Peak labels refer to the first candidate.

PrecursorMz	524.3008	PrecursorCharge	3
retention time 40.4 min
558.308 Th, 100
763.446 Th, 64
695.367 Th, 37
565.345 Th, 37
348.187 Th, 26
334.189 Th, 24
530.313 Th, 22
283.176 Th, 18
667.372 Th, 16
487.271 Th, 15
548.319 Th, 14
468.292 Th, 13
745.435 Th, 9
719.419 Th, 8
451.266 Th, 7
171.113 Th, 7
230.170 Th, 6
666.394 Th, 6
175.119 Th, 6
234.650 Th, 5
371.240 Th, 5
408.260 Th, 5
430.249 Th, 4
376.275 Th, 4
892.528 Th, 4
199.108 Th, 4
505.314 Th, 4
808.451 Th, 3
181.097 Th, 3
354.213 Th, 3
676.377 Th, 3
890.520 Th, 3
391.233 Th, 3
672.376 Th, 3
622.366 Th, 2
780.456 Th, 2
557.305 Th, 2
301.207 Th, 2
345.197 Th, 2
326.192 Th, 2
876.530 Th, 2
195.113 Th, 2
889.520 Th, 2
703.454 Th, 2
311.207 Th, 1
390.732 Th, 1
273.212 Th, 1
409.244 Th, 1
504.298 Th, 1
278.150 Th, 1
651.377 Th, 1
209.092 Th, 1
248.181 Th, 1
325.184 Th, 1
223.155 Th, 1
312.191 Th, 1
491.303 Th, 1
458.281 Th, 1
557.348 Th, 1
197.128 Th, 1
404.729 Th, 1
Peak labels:
- y1, 175.119
- y3, 371.240
- y4, 468.292
- y4++, 234.650
- y5, 565.345
- y5++, 283.176
- y6, 666.394
- y7, 763.446
- y8, 876.530
- b1, 301.207
- b2, 430.249
- b3, 487.271
- b4, 558.308
- b5, 695.367
- b5++, 348.187
- b6, 808.451
- b6++, 404.729
- y3-NH3, 354.213
- y4-NH3, 451.266
- y5-NH3, 548.319
- y6-NH3++, 325.184
- y7-H2O, 745.435
- a1, 273.212
- a4, 530.313
- a5, 667.372
- a6, 780.456
- int(PT-CO), 171.113
- int(PT-H2O), 181.097
- int(PP), 195.113
- int(PV), 197.128
- int(PT), 199.108
- int(IPT), 312.191
- int(PPPV), 391.233
- int(IPTP), 409.244
- intact tag, 230.170
Sequence: [TMT6plex]-AEGAHIPTPPPVR
Match confidence: 99%
Chemical formula: C68[13C]4H116N19[15N]O19 | Precursor mass error: -1.6 ppm | Matched intensity: 84% | Backbone bonds with an ion: 11 of 12 | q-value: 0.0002 | Neutral mass: 1569.881 Da | Residues whose order the peaks leave open: P11-V12

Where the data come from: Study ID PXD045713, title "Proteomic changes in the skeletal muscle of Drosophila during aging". The biological material was derived from Drosophila melanogaster. Sample details: run type: fraction series; strain: w1118; material: thorax (skeletal muscle), male; mixed conditions: age 1 week and 8 weeks; fraction: 10. Proteins were subjected to digestion with trypsin. Tandem mass spectra were obtained on Orbitrap Fusion by means of HCD fragmentation.